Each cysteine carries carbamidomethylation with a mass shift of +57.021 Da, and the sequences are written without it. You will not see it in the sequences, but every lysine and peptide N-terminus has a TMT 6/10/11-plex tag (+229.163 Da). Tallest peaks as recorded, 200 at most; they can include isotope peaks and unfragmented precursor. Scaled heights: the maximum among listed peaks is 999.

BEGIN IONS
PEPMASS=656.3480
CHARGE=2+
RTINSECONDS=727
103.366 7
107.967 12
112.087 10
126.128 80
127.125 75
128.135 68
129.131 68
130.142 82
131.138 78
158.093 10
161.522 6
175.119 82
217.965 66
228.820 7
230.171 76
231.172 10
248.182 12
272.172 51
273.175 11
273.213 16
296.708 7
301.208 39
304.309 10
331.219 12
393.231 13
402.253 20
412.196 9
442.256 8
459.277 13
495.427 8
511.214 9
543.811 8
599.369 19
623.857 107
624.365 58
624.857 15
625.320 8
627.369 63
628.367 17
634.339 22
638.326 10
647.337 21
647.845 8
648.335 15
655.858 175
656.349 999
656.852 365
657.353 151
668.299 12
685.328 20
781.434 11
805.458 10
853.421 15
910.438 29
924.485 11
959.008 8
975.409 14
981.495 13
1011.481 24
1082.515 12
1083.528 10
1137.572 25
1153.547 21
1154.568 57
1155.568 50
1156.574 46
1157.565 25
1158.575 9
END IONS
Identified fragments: 175.119 y1 +R, 685.328 y7, 853.421 y9 +PA, 910.438 y10 +G, 1011.481 y11 +T, 301.208 b1 +A, 402.253 b2 +T, 459.277 b3 +G, 627.369 b5 +PA, 781.434 b7 +PG, 1137.572 b11, 158.093 y1-17, 668.299 y7-17, 273.213 a1, 599.369 a5, 647.337 p-18^2, 656.349 p^2, 511.214 int(PGPSGD), 112.087 imm. R-17, 230.171 whole tag, 126.128 reporter, 127.125 reporter, 128.135 reporter, 129.131 reporter, 130.142 reporter, 131.138 reporter, 231.172 whole tag M+1, 628.367 b5 M+1, 656.852 p^2 M+1, 657.353 p^2 M+2
Putative peptide: ATGPAPGPSGDR
Confidence: high
Not ruled out: none
PTMs: only the fixed ones
Molecular formula: C52[13C]4H91N16[15N]O19
Theoretical neutral mass: 1310.6782 Da
Bonds covered: 6 of 11
Measured neutral mass: 1310.681 Da

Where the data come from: Source organism: Rattus norvegicus. Proteolysis: trypsin. Acquisition details: instrument Q Exactive HF, fragmentation HCD.